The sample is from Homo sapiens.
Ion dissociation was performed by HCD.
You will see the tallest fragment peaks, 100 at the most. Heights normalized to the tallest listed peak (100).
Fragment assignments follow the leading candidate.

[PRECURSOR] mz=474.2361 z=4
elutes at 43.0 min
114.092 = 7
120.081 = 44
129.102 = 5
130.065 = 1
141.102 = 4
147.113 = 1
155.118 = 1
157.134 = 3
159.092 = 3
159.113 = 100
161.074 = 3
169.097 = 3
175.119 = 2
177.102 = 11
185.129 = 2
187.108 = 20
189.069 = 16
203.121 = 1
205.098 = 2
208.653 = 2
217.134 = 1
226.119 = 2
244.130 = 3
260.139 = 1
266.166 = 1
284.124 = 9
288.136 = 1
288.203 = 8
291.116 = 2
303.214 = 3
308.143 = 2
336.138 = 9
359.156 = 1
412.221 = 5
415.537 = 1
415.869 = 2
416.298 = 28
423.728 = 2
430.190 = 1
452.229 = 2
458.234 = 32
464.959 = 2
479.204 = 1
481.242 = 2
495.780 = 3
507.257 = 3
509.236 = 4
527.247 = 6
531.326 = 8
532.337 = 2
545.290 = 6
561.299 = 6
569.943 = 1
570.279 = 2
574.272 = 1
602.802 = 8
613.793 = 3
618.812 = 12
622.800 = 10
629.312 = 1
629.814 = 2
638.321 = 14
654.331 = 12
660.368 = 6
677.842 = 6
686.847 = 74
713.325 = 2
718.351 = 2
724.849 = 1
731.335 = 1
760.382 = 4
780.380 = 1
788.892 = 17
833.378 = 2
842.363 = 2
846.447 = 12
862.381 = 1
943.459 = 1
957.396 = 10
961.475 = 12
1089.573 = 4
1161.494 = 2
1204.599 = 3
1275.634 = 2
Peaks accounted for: 147.11 y1 +K, 303.21 y2 +R, 416.30 y3 +I, 208.65 y3^2+, 531.33 y4 +D, 266.17 y4^2+, 660.37 y5 +E, 846.45 y6 +W, 423.73 y6^2+, 961.48 y7 +D, 481.24 y7^2+, 1089.57 y8 +K, 545.29 y8^2+, 1204.60 y9 +D, 602.80 y9^2+, 1275.63 y10 +A, 638.32 y10^2+, 686.85 y11^2+ +P, 458.23 y11^3+, 760.38 y12^2+ +F, 507.26 y12^3+, 788.89 y13^2+ +G, 569.94 y14^3+ +M, 187.11 b2 +SV, 129.10 y1-H2O, 943.46 y7-H2O, 629.31 y10-H2O^2+, 629.81 y10-NH3^2+, 677.84 y11-H2O^2+, 780.38 y13-NH3^2+, 169.10 b2-H2O, 159.11 a2, 161.07 MG-CO internal, 177.10 GF-CO internal, 189.07 MG internal, 205.10 GF internal, 244.13 DK internal, 284.12 PAD internal, 288.14 VMG internal, 336.14 MGF internal, 359.16 DKD internal, 412.22 PADK internal, 527.25 PADKD internal, 713.33 PADKDW internal, 120.08 Imm-F, 159.09 Imm-W, 570.28 y14^3+ 13C
Candidates, best first:
1. SVMGFPADKDWEDIRK: almost certain
Modifications: none
Elemental formula: C84H128N22O26S
Precursor error: +3.3 ppm
Order taken from the database: S1-V2